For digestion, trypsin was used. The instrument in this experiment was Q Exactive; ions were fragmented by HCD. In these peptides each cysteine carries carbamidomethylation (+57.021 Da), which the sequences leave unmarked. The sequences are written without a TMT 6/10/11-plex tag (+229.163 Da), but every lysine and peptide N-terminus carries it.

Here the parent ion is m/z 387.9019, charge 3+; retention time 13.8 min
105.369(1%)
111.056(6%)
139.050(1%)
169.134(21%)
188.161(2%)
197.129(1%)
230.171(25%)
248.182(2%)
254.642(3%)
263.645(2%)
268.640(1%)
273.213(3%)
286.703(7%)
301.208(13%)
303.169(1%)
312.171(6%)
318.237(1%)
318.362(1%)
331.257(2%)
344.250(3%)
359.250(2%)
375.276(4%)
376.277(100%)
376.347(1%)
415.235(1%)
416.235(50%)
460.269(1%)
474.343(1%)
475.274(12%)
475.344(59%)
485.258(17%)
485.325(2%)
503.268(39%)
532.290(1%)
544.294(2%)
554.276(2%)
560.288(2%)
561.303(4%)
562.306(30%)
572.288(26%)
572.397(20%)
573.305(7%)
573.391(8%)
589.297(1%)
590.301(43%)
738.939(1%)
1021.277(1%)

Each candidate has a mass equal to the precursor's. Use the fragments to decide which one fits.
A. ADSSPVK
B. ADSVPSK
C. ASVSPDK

A, ADSSPVK.

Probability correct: 99%
Interpreted peaks:
  169.134 int PV-28
  197.129 int PV
  230.171 cleaved tag
  273.213 a1
  286.703 y3^2
  301.208 b1
  359.250 y1-17
  376.277 y1
  416.235 b2
  475.274 a3
  475.344 y2
  485.258 b3-18
  503.268 b3
  562.306 a4
  572.288 b4-18
  572.397 y3
  590.301 b4